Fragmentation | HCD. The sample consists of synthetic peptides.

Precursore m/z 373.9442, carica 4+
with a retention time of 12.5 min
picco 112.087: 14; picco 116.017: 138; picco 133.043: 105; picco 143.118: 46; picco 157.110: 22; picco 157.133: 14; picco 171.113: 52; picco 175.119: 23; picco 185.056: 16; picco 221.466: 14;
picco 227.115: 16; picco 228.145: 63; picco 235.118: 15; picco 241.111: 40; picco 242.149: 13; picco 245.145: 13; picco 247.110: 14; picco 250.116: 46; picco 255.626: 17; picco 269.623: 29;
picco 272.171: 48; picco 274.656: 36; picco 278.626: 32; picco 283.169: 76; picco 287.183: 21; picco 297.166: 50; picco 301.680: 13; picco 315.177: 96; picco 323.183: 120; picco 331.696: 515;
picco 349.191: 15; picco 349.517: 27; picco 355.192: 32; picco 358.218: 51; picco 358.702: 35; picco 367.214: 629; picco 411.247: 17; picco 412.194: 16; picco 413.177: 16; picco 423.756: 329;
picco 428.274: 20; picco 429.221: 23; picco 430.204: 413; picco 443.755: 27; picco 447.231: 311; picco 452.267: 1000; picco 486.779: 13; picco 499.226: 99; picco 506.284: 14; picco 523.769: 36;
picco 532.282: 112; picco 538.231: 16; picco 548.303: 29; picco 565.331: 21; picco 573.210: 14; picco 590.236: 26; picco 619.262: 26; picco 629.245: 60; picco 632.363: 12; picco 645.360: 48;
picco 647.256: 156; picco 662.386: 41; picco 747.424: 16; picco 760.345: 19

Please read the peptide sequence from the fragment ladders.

Since the precursor at m/z 373.9442 has charge 4+, its neutral mass is 1491.748 Da.

y series, read from the C-terminus, starting from water plus a proton (19.018):
y1 175.119: +156.101 = R
y2 272.171: +97.052 = P
y3 428.274: +156.103 = R
y4 565.331: +137.057 = H
y5 662.386: +97.055 = P
Mass difference, last y ion to MH+: 830.37 = an unresolved gap

From a start of one proton (1.007), the b ions read from the N-terminal end:
b2 228.145: +227.138 = a gap that could be A + R, or L/I + N, or Q + V
b3 315.177: +87.032 = S
b4 430.204: +115.027 = D
b5 590.236: +160.032 = C(+57.02)
b6 647.256: +57.020 = G
b7 760.345: +113.089 = L/I

From b 760.345, y 662.386 and the neutral mass: 71.03 = A

Together the steps give [227.138 Da]SDC(+57.02)GLAPHRPR, with each open stretch written as its mass. L = Leu or Ile.

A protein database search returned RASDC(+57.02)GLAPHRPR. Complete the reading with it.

227.138: RA, 227.138 by calculation
Calculated mass 1491.748 Da; observed 1491.748 Da.

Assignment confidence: high, 99%
Peak assignments: imm. R-NH3 (112.09), imm. C(cam) (133.04), GL-CO internal (143.12), y1-H2O (157.11), GL internal (171.11), y1 (175.12), y5³⁺ (221.47), b2 (228.15), PH internal (235.12), GLA internal (242.15), y6³⁺ (245.15), y2 (272.17), y4-NH3²⁺ (274.66), y4²⁺ (283.17), a3 (287.18), b3-H2O (297.17), b3 (315.18), y5-NH3²⁺ (323.18), y5²⁺ (331.70), y9³⁺ (355.19), y6-NH3²⁺ (358.70), y6²⁺ (367.21), y3-NH3 (411.25), b4-H2O (412.19), b4-NH3 (413.18), y7²⁺ (423.76), y3 (428.27), b4 (430.20), y8-NH3²⁺ (443.76), y8²⁺ (452.27), y9-NH3²⁺ (523.77), y9²⁺ (532.28), y4-NH3 (548.30), y4 (565.33), b5-NH3 (573.21), b5 (590.24), a6 (619.26), b6-H2O (629.25), y5-NH3 (645.36), b6 (647.26), y5 (662.39), b7 (760.35)